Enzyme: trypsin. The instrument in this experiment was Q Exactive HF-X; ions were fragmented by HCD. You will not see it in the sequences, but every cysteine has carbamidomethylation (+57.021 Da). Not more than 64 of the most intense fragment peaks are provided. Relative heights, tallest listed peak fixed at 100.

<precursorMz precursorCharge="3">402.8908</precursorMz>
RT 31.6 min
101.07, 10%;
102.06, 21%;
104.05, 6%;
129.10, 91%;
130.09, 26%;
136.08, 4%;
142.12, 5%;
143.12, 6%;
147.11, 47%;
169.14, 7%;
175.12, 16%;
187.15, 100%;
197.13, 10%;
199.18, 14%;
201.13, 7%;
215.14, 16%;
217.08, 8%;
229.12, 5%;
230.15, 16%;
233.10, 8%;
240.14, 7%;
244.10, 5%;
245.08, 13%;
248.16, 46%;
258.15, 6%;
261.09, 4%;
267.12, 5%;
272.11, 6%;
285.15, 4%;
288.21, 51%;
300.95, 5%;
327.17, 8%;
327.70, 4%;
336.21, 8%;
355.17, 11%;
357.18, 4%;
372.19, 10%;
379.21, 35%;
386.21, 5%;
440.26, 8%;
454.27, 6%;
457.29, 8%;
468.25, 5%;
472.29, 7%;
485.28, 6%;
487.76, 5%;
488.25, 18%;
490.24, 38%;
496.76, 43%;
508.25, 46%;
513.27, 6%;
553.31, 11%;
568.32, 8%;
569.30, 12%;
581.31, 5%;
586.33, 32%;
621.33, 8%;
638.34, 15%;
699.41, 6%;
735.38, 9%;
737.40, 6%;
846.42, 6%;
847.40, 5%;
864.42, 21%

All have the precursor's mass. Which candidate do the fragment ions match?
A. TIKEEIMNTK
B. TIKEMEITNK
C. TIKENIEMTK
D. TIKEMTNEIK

Option: C; peptide: TIKENIEMTK. Matching b and y ions: 7 for A, 6 for B, 12 for C and 6 for D.

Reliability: very strong, 99%
Peak annotations:
- imm E, 102.06
- imm M, 104.05
- y1-H2O, 129.10
- y1-NH3, 130.09
- y1, 147.11
- a2, 187.15
- b2-H2O, 197.13
- b2, 215.14
- y2-H2O, 230.15
- internal MT, 233.10
- internal KE-H2O, 240.14
- internal EN, 244.10
- y2, 248.16
- internal KE, 258.15
- internal EM, 261.09
- b5-NH3(2+), 285.15
- internal ENI, 357.18
- internal KEN, 372.19
- y3, 379.21
- b4-H2O, 454.27
- b4, 472.29
- internal IKEN, 485.28
- y8-H2O(2+), 487.76
- y8-NH3(2+), 488.25
- y4-H2O, 490.24
- y8(2+), 496.76
- y4, 508.25
- y9(2+), 553.31
- b5-H2O, 568.32
- b5-NH3, 569.30
- b5, 586.33
- y5, 621.33
- b6, 699.41
- y6, 735.38
- y7-H2O, 846.42
- y7-NH3, 847.40
- y7, 864.42